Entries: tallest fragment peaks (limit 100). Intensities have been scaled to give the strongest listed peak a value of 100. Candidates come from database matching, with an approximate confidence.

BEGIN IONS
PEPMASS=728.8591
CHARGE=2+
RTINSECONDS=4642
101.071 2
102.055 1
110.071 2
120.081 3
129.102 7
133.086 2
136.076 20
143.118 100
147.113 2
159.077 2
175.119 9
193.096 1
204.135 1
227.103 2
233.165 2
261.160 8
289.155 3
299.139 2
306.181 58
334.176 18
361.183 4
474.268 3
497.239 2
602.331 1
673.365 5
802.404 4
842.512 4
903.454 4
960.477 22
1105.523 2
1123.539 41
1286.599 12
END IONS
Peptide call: (+57.02)-IYYGTEAQIGER
How sure: more likely than not, 75%
Alternative assignments: none of these - less likely, 25%
Peak annotations:
- 101.07: immonium Q
- 102.06: immonium E
- 136.08: immonium Y
- 143.12: a1
- 159.08: int GT
- 175.12: y1
- 306.18: a2
- 334.18: b2
- 361.18: y3
- 474.27: y4
- 497.24: b3
- 602.33: y5
- 673.37: y6
- 802.40: y7
- 903.45: y8
- 960.48: y9
- 1105.52: y10-H2O
- 1123.54: y10
- 1286.60: y11

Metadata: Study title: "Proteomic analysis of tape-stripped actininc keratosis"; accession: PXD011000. Taxon: Homo sapiens. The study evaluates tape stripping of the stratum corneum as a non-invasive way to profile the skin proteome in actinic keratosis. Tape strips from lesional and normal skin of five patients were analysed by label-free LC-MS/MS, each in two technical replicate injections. The sample: material: skin stratum corneum (tape strip); clinical group: normal skin. Peptides were generated by digestion with trypsin. MS instrument: Q Exactive | fragmentation: HCD.